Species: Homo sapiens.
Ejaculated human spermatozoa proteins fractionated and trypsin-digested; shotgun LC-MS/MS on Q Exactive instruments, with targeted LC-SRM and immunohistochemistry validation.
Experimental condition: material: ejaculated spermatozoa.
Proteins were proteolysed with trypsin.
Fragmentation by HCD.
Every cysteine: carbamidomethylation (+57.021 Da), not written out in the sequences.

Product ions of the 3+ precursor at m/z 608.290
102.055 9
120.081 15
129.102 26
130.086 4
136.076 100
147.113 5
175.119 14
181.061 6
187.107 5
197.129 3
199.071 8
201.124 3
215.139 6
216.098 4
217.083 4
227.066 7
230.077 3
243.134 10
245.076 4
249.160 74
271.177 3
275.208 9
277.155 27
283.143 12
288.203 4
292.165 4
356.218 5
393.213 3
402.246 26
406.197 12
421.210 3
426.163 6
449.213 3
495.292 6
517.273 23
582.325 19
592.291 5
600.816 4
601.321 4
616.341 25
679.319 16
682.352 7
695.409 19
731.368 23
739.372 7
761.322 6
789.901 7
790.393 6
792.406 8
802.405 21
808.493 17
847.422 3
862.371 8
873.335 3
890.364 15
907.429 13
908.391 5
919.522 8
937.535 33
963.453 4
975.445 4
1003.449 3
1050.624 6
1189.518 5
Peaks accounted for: 175.119 y1 +R | 288.203 y2 +L | 402.246 y3 +N | 517.273 y4 +D | 616.341 y5 +V | 731.368 y6 +D | 802.405 y7 +A | 600.816 y10++ +REI | 682.352 y11++ +Y | 739.372 y12++ +N | 789.901 y13++ +T | 245.076 b2 +ED | 271.177 y2-NH3 | 227.066 b2-H2O | 761.322 b6-H2O | 890.364 b7-H2O | 1003.449 b8-H2O | 1189.518 b10-H2O | 102.055 a1 | 217.083 a2 | 215.139 int(EI-CO) | 216.098 int(TN) | 230.077 int(DN) | 243.134 int(EI) | 449.213 int(YRE) | 136.076 immonium Y | 601.321 y10++ iso1
Assignment: EDTNYREIADVDNLR
Chance of being right: 99%
PTMs: none
Matched intensity: 46%
Bonds covered: 11 of 14
Taxon: Homo sapiens
Likely co-fragmented peptide: FYDISSGCIR [z=2] - 426.163 b3 | 592.291 y5 | 679.319 y6 | 792.406 y7 | 907.429 y8